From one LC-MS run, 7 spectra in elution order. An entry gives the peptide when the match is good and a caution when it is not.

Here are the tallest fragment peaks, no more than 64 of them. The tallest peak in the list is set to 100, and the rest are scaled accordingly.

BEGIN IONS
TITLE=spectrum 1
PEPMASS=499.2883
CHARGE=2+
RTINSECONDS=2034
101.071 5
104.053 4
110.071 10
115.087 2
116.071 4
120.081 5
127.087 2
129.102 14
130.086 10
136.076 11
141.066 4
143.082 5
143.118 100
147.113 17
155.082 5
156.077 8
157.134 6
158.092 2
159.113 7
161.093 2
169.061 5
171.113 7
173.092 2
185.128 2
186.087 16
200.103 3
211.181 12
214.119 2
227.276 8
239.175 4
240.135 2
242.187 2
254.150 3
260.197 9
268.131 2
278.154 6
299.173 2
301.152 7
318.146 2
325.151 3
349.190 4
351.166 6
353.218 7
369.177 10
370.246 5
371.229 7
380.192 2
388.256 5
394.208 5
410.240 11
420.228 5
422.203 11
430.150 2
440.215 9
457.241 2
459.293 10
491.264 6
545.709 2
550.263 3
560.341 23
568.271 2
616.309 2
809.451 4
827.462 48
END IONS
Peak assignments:
mz,ion
101.071,Q immonium
129.102,y1-H2O
130.086,y1-NH3
143.118,a2
147.113,y1
155.082,TA-H2O internal
171.113,b2
173.092,TA internal
200.103,AQ internal
240.135,a3
242.187,y2-H2O
260.197,y2
268.131,b3
301.152,TAQ internal
325.151,b4
369.177,D(-h2o)GLT internal
370.246,y3-H2O
371.229,y3-NH3
388.256,y3
420.228,b5-H2O
459.293,y4
560.341,y5
809.451,y8-H2O
827.462,y8
ID: GID(-h2o)GLTAQLK
How sure: 90%
Order not fixed by the main ion series: G1-I2

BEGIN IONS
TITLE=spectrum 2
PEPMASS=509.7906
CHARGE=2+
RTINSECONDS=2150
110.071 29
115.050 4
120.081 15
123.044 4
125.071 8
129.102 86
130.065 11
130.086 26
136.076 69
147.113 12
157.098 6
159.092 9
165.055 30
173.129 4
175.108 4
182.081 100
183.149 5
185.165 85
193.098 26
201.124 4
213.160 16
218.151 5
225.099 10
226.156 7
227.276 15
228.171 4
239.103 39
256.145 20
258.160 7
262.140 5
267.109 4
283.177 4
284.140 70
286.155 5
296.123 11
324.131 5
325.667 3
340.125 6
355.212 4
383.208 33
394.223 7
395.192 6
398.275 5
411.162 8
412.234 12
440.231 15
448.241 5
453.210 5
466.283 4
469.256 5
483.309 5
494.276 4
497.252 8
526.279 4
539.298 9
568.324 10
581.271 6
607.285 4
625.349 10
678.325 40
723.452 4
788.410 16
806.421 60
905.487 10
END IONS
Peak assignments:
mz,ion
115.050,GG internal
129.102,VG-CO internal
136.076,Y immonium
157.098,VG internal
159.092,W immonium
182.081,y1
185.165,a2
213.160,b2
226.156,KP internal
228.171,VK internal
239.103,y2
256.145,PW-CO internal
258.160,WV-CO internal
284.140,PW internal
286.155,WV internal
296.123,y3
383.208,PWV internal
395.192,y4
412.234,KPW internal
440.231,PWVG internal
497.252,PWVGG internal
581.271,y5
678.325,y6
723.452,b6
806.421,y7
905.487,y8
ID: LVKPWVGGY
How sure: 99%
Order not fixed by the main ion series: none

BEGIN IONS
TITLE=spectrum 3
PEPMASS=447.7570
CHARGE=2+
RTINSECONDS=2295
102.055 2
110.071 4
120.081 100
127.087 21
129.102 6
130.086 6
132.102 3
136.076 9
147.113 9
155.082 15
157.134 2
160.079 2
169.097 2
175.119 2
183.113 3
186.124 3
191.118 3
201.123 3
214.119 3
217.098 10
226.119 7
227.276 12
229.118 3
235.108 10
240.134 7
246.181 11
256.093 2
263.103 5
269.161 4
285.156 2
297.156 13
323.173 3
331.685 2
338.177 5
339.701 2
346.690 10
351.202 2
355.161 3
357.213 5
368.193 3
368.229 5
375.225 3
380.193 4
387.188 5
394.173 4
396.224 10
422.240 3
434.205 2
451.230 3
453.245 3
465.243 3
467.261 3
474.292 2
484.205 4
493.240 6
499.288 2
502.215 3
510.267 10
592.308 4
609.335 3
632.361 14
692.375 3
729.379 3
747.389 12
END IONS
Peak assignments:
mz,ion
127.087,a2
132.102,y1
155.082,b2
226.119,b3
240.134,PAA internal
269.161,a4
285.156,AVN internal
297.156,b4
368.193,NVT(-h2o)A internal
368.229,a5
396.224,b5
453.245,PAAVN internal
493.240,b6-NH3
499.288,y5
510.267,b6
592.308,b7-NH3
609.335,b7
692.375,b8
ID: GPAAVNVT(-h2o)AI
How sure: 90%
Order not fixed by the main ion series: G1-P2

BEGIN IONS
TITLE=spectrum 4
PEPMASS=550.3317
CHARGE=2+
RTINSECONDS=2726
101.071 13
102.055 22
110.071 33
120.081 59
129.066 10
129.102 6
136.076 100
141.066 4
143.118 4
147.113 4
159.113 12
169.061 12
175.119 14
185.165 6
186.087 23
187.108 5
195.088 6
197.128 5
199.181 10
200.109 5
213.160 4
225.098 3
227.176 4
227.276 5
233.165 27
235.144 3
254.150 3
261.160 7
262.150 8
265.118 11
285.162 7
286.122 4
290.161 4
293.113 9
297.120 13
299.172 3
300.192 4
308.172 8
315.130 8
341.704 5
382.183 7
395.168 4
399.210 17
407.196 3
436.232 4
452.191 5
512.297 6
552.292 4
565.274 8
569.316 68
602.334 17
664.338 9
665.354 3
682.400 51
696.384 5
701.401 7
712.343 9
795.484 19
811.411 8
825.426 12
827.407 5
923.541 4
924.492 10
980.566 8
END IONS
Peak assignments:
mz,ion
129.102,y1-H2O
147.113,y1
159.113,a2
187.108,b2
300.192,b3
602.334,y6
701.401,y7
ID: SVIVVPGMLGK
How sure: 65%

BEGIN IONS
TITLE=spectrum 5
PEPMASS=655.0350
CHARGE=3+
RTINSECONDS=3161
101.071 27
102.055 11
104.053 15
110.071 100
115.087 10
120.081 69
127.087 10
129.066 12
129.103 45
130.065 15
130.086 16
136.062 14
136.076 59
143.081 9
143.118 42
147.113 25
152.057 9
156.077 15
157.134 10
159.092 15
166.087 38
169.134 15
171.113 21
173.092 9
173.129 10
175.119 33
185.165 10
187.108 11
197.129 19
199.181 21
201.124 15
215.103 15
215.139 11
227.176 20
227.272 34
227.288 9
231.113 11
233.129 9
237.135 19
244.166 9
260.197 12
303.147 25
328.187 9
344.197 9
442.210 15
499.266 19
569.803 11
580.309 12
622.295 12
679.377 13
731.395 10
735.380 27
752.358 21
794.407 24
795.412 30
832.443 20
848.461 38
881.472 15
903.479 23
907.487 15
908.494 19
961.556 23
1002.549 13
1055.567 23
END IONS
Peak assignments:
mz,ion
101.071,Q immonium
102.055,E immonium
110.071,H immonium
129.103,y1-H2O
130.086,y1-NH3
143.118,a2
147.113,y1
171.113,b2
244.166,y4 2+
260.197,y2
622.295,b6
731.395,y6
735.380,b7
832.443,y7
848.461,b8
903.479,y8
961.556,b9
1002.549,y9
ID: AVQGEHLIIVATEDNLLK
How sure: 99%
Order not fixed by the main ion series: A1-V2, Q3-H6, E13-D14, N15-L16

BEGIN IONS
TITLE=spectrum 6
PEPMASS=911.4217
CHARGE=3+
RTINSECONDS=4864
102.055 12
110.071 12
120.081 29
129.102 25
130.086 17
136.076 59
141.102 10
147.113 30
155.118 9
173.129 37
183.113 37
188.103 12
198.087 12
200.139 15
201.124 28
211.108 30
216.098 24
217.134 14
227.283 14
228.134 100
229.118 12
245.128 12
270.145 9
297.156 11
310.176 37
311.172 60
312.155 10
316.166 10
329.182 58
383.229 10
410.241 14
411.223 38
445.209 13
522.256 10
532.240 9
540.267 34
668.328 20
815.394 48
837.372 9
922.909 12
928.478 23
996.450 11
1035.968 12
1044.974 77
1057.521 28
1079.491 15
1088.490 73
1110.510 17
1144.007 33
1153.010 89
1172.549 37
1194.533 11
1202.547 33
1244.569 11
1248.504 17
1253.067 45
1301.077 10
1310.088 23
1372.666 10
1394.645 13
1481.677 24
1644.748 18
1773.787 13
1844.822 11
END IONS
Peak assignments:
mz,ion
102.055,E immonium
120.081,F immonium
129.102,y1-H2O
130.086,y1-NH3
136.076,Y immonium
147.113,y1
173.129,TV-CO internal
183.113,TV-H2O internal
188.103,NT-CO internal
198.087,NT-H2O internal
200.139,a2
201.124,TV internal
211.108,b2-NH3
216.098,NT internal
217.134,PF-CO internal
228.134,b2
229.118,VE internal
245.128,PF internal
310.176,y2
311.172,b3-H2O
312.155,b3-NH3
316.166,PFA internal
329.182,b3
410.241,b4-H2O
411.223,y3
522.256,y4-H2O
540.267,y4
668.328,y5
815.394,y6
922.909,y15 2+
928.478,y7
996.450,y16 2+
1035.968,y17-H2O 2+
1044.974,y17 2+
1057.521,y8
1079.491,y18-H2O 2+
1088.490,y18 2+
1110.510,b10
1144.007,y19-H2O 2+
1153.010,y19 2+
1172.549,y9
1202.547,y20 2+
1253.067,y21 2+
1301.077,y22-H2O 2+
1310.088,y22 2+
1372.666,y11
1773.787,y14
1844.822,y15
ID: INTVESPFAEYSSLDELFQETYK + a sodium ion in place of a proton (+21.982 Da) (site open)
How sure: 90%

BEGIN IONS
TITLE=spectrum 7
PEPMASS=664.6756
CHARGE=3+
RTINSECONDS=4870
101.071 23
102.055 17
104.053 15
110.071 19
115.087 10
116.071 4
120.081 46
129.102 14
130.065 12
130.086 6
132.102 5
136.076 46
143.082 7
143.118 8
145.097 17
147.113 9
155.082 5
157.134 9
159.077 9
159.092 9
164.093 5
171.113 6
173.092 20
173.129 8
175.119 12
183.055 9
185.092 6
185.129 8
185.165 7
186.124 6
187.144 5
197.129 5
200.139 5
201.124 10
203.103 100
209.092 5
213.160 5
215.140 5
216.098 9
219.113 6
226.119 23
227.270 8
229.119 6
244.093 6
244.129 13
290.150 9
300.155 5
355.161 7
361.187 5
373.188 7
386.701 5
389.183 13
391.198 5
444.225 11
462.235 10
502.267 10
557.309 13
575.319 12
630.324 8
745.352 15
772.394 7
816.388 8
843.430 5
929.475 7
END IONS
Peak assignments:
mz,ion
101.071,Q immonium
115.087,AA-CO internal
120.081,F immonium
136.076,Y immonium
143.082,AA internal
145.097,a2
155.082,b2-H2O
157.134,AL-CO internal
159.077,AS internal
173.092,b2
185.092,y2-H2O
185.129,AL internal
203.103,y2
216.098,SQ internal
219.113,AF internal
226.119,b3-H2O
244.093,QD internal
244.129,b3
290.150,AAF internal
300.155,DAL internal
361.187,AAFA internal
373.188,b4-H2O
389.183,PQY internal
391.198,b4
444.225,b5-H2O
462.235,b5
502.267,LPQY internal
557.309,b6-H2O
575.319,b6
630.324,PQYLQ internal
745.352,PQYLQD internal
ID: TAAFALPQYLQDALASQPS
How sure: 90%
Order not fixed by the main ion series: T1-A2, P7-Q17, P18-S19

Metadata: Digested with trypsin. Spectra were acquired by HCD fragmentation.